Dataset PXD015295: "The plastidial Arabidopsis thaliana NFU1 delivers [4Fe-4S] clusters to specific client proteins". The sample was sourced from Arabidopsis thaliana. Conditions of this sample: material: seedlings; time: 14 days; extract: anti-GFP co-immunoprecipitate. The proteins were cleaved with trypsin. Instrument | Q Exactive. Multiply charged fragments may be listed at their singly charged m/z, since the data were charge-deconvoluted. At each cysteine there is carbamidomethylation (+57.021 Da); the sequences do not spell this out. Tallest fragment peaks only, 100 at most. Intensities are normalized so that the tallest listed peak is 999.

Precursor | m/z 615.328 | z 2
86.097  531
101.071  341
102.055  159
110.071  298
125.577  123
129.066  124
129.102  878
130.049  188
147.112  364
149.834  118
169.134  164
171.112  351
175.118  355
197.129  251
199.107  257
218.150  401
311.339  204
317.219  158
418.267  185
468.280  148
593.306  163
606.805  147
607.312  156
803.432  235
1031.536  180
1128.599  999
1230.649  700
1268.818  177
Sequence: TPVENSLRDAK (prob. 99%)
Modifications: none; Chemical formula: C51H88N16O19; Intensity explained: 61%; Backbone bonds with an ion: 5 of 10; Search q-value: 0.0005; Measured neutral mass: 1228.641 Da; Order not shown by the fragments: V3-E4, N5-D9
Annotated peaks: y10 at 1128.599, y1-18 at 129.102, imm(L/I) at 86.097, y2 at 218.150, y1 at 147.112, a2 at 171.112, b2 at 199.107, int(PV) at 197.129, y7 at 803.432, y9 at 1031.536, int(PV-28) at 169.134, imm(E) at 102.055, precursor-17^2 13C at 607.312, precursor-17^2 at 606.805